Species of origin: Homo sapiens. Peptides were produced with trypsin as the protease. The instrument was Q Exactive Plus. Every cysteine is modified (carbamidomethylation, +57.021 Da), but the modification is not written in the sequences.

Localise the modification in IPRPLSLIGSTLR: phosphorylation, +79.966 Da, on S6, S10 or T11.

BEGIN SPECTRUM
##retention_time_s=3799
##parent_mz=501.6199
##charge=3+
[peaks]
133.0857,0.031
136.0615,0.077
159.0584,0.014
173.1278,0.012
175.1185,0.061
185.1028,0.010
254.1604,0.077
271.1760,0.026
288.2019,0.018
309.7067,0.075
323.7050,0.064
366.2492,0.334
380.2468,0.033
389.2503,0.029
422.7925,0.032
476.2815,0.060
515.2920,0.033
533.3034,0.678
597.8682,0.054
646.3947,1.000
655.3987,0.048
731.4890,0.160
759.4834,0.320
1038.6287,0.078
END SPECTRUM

Supporting ion data: y4 at 476.2815 and y5 at 533.3034. Fit: S6, not S10. The ion evidence from y4 at 476.2815 and y5 at 533.3034 matches a modified S6 and not a modification on T11. Site: S6. Peptide: IPRPLS[Phospho]LIGSTLR.

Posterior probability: 99%
Annotation:
175.1185	y1
254.1604	PR internal
271.1760	y2-NH3
288.2019	y2
323.7050	b6-H3PO4++
389.2503	y3
476.2815	y4
515.2920	y5-H2O
533.3034	y5
597.8682	y11-H3PO4++
646.3947	y6
1038.6287	y10-H3PO4